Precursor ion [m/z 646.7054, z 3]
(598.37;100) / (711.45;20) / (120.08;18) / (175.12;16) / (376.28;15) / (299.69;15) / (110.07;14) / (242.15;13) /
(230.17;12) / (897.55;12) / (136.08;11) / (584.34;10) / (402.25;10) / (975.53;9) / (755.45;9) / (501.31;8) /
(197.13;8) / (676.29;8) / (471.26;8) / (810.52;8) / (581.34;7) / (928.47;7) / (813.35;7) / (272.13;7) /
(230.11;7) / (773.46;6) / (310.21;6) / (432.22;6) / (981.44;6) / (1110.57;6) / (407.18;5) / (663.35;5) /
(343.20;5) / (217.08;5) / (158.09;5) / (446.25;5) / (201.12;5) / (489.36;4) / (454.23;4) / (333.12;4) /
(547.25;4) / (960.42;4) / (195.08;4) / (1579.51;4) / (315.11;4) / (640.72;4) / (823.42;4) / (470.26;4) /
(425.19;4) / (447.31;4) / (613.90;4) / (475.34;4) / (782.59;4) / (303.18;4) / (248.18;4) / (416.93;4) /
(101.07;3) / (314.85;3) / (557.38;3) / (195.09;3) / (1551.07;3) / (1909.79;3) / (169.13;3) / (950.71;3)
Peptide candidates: {"IQTQLQTDLSVIPVINR": "99%"}
Theoretical neutral mass: 1937.0946 Da | Error: -0.1 ppm | Explained intensity: 57% | Cleavages seen: 12 of 16 | Order not fixed by the main ion series: I1-Q2, Q6-D8, I15-N16
Labelled peaks: 598.37 y5; 711.45 y6; 175.12 y1; 299.69 y5++; 242.15 b2; 897.55 y8; 584.34 b5; 402.25 y3; 501.31 y4; 197.13 int. PV; 471.26 b4; 810.52 y7; 581.34 y5-NH3; 928.47 b8; 272.13 y2-NH3; 230.11 int. QT; 310.21 int. VIP; 1110.57 b10-H2O; 343.20 b3; 217.08 int. TD; 158.09 y1-NH3; 201.12 int. LS; 454.23 b4-NH3; 101.07 imm(Q); 169.13 int. PV-CO

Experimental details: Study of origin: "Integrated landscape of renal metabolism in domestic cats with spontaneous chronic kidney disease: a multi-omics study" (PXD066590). Sample species: Felis catus. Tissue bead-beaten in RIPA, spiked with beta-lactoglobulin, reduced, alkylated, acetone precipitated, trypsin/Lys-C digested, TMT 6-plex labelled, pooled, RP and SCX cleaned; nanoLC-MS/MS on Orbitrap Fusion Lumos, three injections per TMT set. Recorded for this sample: material: kidney cortex. Protein cleavage by trypsin. Instrument of acquisition: Orbitrap Fusion Lumos.